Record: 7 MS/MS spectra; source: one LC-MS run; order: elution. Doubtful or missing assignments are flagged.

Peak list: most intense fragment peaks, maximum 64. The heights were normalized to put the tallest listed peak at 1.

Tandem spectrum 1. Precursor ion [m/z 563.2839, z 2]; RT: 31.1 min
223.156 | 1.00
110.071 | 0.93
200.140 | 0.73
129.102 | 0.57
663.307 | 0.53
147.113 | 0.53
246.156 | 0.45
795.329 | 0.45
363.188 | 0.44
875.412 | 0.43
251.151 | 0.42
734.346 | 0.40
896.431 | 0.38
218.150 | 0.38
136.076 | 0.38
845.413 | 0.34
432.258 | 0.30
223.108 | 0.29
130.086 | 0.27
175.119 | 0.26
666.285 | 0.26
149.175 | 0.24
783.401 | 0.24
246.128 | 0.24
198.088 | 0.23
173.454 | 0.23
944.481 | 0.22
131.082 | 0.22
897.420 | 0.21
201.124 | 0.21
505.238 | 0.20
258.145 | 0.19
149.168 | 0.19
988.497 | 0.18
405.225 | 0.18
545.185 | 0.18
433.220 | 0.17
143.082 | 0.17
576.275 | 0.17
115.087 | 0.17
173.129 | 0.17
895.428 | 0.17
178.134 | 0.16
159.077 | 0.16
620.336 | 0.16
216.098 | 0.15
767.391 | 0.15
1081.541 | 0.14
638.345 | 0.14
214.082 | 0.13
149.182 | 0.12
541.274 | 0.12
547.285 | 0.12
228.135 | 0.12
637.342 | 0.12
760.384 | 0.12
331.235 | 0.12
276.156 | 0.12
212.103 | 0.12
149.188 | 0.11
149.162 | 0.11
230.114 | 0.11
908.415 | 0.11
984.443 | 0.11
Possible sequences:
#1 HIN[+0.9840]NGEEIAK - 0.70
#2 HINN[+0.9840]GEEIAK - 0.25
Same sequence; the site is what is uncertain.
Protein: Ankyrin repeat protein (HMPREF0397_0783, D5RC48) | Precursor neutral mass: 1124.553 Da
Peak labels (best match): 223.156 is a2; 110.071 is H immonium; 200.140 is y2-H2O; 129.102 is y1-H2O; 147.113 is y1; 795.329 is b7; 875.412 is y8; 251.151 is b2; 218.150 is y2; 130.086 is y1-NH3; 666.285 is b6; 201.124 is y2-NH3; 988.497 is y9; 760.384 is y7; 331.235 is y3; 908.415 is b8

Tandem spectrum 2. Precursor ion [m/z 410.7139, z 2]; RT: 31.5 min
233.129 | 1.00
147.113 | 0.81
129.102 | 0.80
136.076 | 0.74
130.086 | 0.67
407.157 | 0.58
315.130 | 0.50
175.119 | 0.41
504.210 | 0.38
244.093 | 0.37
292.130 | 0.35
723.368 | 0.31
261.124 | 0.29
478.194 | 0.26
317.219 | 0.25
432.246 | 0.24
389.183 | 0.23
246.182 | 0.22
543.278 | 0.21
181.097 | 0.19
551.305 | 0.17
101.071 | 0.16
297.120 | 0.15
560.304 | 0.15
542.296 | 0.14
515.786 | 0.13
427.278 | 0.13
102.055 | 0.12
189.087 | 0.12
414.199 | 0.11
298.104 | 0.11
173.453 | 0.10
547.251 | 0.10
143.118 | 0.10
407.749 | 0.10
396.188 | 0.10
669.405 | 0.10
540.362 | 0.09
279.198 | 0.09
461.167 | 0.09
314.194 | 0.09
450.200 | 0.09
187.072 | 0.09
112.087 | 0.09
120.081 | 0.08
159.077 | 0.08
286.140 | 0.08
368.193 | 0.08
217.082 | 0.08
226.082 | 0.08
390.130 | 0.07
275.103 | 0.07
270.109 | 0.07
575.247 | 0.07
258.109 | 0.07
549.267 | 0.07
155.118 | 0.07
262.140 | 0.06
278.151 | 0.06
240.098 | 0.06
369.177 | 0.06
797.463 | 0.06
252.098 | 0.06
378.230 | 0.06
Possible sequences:
#1 PYQDAVK - 0.99
Chemical formula: C37H57N9O12 | Calculated mass: 819.4127 Da | Precursor error: +0.7 ppm | Protein: Fusobacterium outer membrane protein family (HMPREF0397_1154, D5RD69) | Precursor neutral mass: 819.413 Da
Peak labels: 233.129 is a2; 147.113 is y1; 129.102 is y1-H2O; 136.076 is Y immonium; 130.086 is y1-NH3; 407.157 is internal-YQD; 315.130 is internal-QDA; 504.210 is b4; 244.093 is internal-QD; 292.130 is internal-YQ; 723.368 is y6; 261.124 is b2; 478.194 is internal-YQDA; 317.219 is y3; 432.246 is y4; 389.183 is b3; 246.182 is y2; 543.278 is y5-NH3; 101.071 is Q immonium; 560.304 is y5; 542.296 is y5-H2O; 414.199 is internal-QDAV; 547.251 is a5; 187.072 is internal-DA; 159.077 is internal-DA-CO; 286.140 is internal-DAV; 575.247 is b5

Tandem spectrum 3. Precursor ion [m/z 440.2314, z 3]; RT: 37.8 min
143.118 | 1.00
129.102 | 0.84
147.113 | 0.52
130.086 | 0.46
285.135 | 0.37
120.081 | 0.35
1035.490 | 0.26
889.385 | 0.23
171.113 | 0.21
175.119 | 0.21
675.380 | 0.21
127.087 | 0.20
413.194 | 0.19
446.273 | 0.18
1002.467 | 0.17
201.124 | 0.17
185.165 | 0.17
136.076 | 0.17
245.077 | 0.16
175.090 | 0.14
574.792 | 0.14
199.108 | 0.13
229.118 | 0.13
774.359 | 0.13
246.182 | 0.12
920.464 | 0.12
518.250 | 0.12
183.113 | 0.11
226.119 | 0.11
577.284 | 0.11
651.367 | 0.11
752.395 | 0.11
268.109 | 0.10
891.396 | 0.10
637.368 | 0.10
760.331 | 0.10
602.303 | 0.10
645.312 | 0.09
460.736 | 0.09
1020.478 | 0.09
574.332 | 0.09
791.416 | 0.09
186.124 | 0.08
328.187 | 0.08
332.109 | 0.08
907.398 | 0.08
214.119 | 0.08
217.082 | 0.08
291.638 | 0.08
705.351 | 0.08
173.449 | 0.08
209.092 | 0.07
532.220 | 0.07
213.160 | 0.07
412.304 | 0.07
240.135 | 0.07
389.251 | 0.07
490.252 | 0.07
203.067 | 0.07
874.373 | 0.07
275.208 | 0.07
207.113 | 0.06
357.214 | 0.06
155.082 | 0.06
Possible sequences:
#1 AVIDEMRN[+0.9840]NKK - 0.90
#2 AVIDEMRNN[+0.9840]KK - 0.10
Same sequence; the site is what is uncertain.
Chemical formula: C54H95N17O19S | Calculated mass: 1317.6711 Da | Precursor error: +1.0 ppm | Protein: Oxidoreductase, short chain dehydrogenase/reductase family protein (HMPREF0397_1946, D5RFG1) | Precursor neutral mass: 1317.672 Da
Peak labels (best match): 143.118 is a2; 129.102 is y1-H2O; 147.113 is y1; 130.086 is y1-NH3; 1035.490 is y8; 171.113 is b2; 574.792 is y9²⁺; 920.464 is y7; 518.250 is y8²⁺; 460.736 is y7²⁺; 791.416 is y6; 328.187 is internal-VID; 532.220 is internal-DEMR; 389.251 is y3; 275.208 is y2

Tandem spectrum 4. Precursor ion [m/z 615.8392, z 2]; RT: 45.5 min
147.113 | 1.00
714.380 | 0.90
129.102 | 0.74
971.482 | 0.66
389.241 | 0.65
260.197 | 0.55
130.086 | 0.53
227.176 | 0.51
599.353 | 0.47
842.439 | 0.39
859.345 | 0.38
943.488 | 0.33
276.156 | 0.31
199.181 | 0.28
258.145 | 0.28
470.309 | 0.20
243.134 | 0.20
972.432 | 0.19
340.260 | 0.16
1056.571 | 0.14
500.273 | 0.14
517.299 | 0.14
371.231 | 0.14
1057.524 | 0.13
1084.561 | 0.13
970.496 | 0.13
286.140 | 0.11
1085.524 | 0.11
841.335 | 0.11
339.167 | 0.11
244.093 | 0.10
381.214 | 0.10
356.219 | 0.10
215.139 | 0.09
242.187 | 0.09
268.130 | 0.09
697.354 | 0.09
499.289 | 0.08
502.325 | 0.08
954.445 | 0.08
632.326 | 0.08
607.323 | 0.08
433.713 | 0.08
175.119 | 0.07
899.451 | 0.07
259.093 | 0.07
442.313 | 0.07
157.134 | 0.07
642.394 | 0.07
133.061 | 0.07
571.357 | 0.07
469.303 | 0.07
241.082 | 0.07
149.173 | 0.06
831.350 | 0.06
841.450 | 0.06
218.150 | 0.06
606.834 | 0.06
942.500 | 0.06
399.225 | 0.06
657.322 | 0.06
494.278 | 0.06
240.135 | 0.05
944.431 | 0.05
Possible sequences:
#1 RLTVEN[+0.9840]QELK - 0.99
Chemical formula: C52H91N15O19 | Calculated mass: 1229.6616 Da | Precursor error: +1.9 ppm | Protein: Hep/Hag repeat protein (HMPREF0397_0351, D5RAW6) | Precursor neutral mass: 1229.664 Da
Peak labels: 147.113 is y1; 714.380 is b6; 129.102 is y1-H2O; 971.482 is b8; 389.241 is y3; 260.197 is y2; 130.086 is y1-NH3; 599.353 is b5; 842.439 is b7; 943.488 is a8; 470.309 is b4; 243.134 is internal-EL; 1056.571 is a9; 500.273 is y4-NH3; 517.299 is y4; 371.231 is y3-H2O; 1084.561 is b9; 244.093 is internal-N[+0.9840]Q; 215.139 is internal-LT; 242.187 is y2-H2O; 697.354 is b6-NH3; 499.289 is y4-H2O; 632.326 is y5; 607.323 is parent-NH3²⁺; 442.313 is a4; 571.357 is a5; 606.834 is parent-H2O²⁺

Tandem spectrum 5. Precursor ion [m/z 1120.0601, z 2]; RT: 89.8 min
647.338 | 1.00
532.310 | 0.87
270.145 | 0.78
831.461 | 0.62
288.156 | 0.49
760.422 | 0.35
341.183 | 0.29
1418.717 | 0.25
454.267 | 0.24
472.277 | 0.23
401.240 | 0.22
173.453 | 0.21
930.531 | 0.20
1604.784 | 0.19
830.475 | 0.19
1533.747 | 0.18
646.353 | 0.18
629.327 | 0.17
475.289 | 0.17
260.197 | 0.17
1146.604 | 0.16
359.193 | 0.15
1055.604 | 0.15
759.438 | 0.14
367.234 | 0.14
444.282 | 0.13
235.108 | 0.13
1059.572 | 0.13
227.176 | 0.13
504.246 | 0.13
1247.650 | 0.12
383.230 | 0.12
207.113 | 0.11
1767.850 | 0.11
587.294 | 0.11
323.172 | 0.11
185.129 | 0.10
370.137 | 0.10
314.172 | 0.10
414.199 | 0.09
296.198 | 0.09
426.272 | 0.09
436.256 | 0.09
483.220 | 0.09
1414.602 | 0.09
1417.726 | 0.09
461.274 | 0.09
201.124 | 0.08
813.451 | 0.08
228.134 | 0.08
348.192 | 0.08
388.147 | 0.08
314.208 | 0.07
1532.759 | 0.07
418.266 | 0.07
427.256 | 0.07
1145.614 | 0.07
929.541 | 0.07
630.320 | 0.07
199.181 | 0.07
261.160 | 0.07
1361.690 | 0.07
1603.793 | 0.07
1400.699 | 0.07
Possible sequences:
#1 SSILAYADGNTSEVALN[+0.9840]GGGTLK - 0.95
Chemical formula: C95H155N25O37 | Calculated mass: 2238.1016 Da | Precursor error: +1.8 ppm | Protein: Outer membrane autotransporter barrel domain protein (HMPREF0397_1639, D5REK4) | Precursor neutral mass: 2238.106 Da
Peak labels: 647.338 is y7; 532.310 is y6; 270.145 is b3-H2O; 831.461 is y9; 288.156 is b3; 760.422 is y8; 1418.717 is y15; 454.267 is b5-H2O; 472.277 is b5; 401.240 is b4; 930.531 is y10; 1604.784 is y17; 1533.747 is y16; 629.327 is y7-H2O; 475.289 is y5; 260.197 is y2; 1146.604 is y12; 444.282 is a5; 235.108 is internal-AY; 1059.572 is y11; 227.176 is internal-IL; 1247.650 is y13; 383.230 is b4-H2O; 207.113 is internal-AY-CO; 1767.850 is y18; 185.129 is internal-LA; 296.198 is internal-SIL-H2O; 461.274 is internal-ILAY; 201.124 is internal-SI; 813.451 is y9-H2O; 348.192 is internal-LAY; 388.147 is internal-DGNT; 314.208 is internal-SIL; 418.266 is y4; 199.181 is internal-IL-CO; 1361.690 is y14; 1400.699 is y15-H2O

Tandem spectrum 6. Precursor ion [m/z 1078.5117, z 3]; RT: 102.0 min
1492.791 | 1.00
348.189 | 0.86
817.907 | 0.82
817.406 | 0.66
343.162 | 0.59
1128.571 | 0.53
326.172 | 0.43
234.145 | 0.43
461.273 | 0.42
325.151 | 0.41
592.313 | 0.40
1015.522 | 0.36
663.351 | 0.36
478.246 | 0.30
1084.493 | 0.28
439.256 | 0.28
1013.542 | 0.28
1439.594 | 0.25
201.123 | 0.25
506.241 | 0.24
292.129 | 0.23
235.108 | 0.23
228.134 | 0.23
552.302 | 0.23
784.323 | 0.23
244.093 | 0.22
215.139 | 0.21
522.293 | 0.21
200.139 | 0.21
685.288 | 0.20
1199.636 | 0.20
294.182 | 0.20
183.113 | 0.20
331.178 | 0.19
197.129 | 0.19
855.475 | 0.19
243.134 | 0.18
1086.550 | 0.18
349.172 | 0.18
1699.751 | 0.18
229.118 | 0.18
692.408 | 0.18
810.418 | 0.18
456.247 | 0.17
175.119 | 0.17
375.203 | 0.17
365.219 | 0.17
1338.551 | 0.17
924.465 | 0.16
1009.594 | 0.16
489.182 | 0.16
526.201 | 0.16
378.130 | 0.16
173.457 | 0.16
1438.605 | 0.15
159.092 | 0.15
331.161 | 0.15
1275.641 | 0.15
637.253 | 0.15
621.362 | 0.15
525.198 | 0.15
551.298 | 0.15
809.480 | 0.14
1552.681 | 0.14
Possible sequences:
#1 ELKPVEITVATNEN[+0.9840]FGDYQC[+57.0215]NFAMINSK - 0.50
#2 ELKPVEITVATN[+0.9840]ENFGDYQC[+57.0215]NFAMINSK - 0.30
#3 ELKPVEITVATNENFGDYQC[+57.0215]NFAMINSK picked at isotope +1 - 0.05
Protein: Arginine--tRNA ligase (argS, Q8RG14) | Precursor neutral mass: 3232.513 Da
Peak labels (best match): 348.189 is y3; 326.172 is internal-PVE; 234.145 is y2; 461.273 is y4; 592.313 is y5; 663.351 is y6; 1084.493 is y9; 439.256 is internal-PVEI; 215.139 is a2; 243.134 is b2; 810.418 is y7; 924.465 is y8; 1009.594 is b9; 331.161 is y3-NH3; 809.480 is b7

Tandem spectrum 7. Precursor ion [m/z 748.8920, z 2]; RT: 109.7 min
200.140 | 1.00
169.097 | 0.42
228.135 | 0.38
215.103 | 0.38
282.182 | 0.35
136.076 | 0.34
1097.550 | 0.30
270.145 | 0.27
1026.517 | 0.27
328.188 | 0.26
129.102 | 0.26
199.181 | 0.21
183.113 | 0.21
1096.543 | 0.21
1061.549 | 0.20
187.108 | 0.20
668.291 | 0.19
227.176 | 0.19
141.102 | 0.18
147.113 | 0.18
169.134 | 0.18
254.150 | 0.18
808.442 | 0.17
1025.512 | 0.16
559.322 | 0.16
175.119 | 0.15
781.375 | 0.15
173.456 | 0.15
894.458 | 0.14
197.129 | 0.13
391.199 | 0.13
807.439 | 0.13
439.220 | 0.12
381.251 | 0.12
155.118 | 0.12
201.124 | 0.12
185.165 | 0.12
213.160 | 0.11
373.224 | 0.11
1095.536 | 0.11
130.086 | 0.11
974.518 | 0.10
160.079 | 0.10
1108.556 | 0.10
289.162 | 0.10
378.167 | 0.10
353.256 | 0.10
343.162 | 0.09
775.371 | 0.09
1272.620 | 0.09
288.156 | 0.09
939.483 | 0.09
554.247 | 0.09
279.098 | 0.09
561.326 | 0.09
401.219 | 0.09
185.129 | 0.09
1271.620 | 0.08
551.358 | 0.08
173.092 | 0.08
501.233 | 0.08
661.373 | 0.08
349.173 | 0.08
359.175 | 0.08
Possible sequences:
#1 SSLLASMFTPSSIR - 0.90
Chemical formula: C65H109N17O21S | Calculated mass: 1495.7705 Da | Precursor error: -0.7 ppm | Protein: DUF2846 domain-containing protein (HMPREF0397_0730, D5RBZ5) | Precursor neutral mass: 1495.769 Da
Peak labels: 270.145 is b3-H2O; 1096.543 is y10; 1025.512 is y9; 559.322 is y5; 175.119 is y1; 807.439 is y7; 288.156 is b3

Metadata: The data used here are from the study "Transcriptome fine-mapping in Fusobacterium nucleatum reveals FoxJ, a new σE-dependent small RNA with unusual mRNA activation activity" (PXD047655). The biological source of the sample is Fusobacterium nucleatum subsp. nucleatum ATCC 23726. Experimental condition: strain: ATCC 23726; material: cells; genome: NZ_CP028109.1. Proteolysis was carried out with trypsin. Spectra were recorded on Orbitrap Fusion using HCD fragmentation.